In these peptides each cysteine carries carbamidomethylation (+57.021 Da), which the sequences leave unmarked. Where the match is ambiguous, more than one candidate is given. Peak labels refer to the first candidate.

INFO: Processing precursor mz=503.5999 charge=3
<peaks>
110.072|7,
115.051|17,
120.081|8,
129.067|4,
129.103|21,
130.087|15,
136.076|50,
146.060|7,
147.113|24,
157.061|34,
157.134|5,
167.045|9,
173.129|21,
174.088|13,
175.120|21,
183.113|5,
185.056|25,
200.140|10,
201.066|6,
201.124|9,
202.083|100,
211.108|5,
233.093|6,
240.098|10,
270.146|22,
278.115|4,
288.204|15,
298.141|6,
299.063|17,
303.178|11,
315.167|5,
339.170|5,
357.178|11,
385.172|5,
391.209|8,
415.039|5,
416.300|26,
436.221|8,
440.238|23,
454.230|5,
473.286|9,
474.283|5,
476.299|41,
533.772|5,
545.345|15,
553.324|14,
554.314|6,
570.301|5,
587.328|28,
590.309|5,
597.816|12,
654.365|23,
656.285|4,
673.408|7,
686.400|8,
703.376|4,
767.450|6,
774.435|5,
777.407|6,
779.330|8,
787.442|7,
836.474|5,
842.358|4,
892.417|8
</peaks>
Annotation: 147.113 y1; 416.300 y3; 545.345 y4; 673.408 y5; 836.474 y6; 597.816 y9^2; 654.365 y10^2; 202.083 b2; 315.167 b3; 129.103 y1-H2O; 130.087 y1-NH3; 200.140 y3-NH3^2; 185.056 b2-NH3; 298.141 b3-NH3; 385.172 b4-NH3; 174.088 a2; 173.129 int(LS-CO); 183.113 int(LS-H2O); 201.124 int(LS); 136.076 imm Y
Peptide: SNLSDRYQELRK, near certain, 99%
Elemental formula: C63H105N21O22
Theoretical neutral mass: 1507.7743 Da
Precursor mass error: +2.4 ppm
Intensity explained: 47%
Bonds covered: 7 of 11
Protein: Vacuolar protein sorting-associated protein 37C (VPS37C, A5D8V6)
Species: Homo sapiens
Order not fixed by the main ion series: S1-N2, S4-R6, L10-R11

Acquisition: In terms of species, the sample is from Homo sapiens. Sample details: strain: HEK293T; material: cells; method: Q Exactive, data-dependent MS/MS. Proteins were proteolysed with trypsin. The technique used to fragment the peptides was HCD.